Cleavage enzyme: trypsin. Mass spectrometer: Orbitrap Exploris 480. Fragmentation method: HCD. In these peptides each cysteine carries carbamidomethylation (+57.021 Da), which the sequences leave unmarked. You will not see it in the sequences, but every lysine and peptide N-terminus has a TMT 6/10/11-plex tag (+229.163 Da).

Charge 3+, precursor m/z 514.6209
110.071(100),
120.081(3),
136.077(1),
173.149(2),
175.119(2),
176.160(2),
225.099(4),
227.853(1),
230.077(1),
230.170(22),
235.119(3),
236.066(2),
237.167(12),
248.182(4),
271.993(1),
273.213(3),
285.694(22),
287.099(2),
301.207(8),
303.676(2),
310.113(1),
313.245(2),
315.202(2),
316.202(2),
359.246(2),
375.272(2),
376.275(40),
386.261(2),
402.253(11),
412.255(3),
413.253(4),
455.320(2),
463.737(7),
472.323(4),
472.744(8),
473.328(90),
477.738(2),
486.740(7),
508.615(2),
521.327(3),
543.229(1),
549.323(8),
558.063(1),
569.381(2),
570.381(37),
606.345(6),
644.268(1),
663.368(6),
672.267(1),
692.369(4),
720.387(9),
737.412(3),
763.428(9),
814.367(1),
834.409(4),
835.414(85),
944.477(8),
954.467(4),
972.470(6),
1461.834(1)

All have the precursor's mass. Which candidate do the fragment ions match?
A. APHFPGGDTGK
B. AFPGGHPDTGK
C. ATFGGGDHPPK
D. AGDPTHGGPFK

ATFGGGDHPPK, listed as C.

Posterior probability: 99%
Labelled peaks: 110.071 imm(H) | 120.081 imm(F) | 230.077 internal GGD | 230.170 whole tag | 235.119 internal HP | 237.167 y2(2+) | 273.213 a1 | 285.694 y3(2+) | 287.099 internal GGGD | 301.207 b1 | 310.113 internal GDH | 359.246 y1-17 | 376.275 y1 | 402.253 b2 | 455.320 y2-18 | 473.328 y2 | 477.738 b8-18(2+) | 486.740 b8(2+) | 508.615 parent-18(3+) | 521.327 a3 | 549.323 b3 | 570.381 y3 | 606.345 b4 | 663.368 b5 | 720.387 b6 | 835.414 b7 | 944.477 a8 | 954.467 b8-18 | 972.470 b8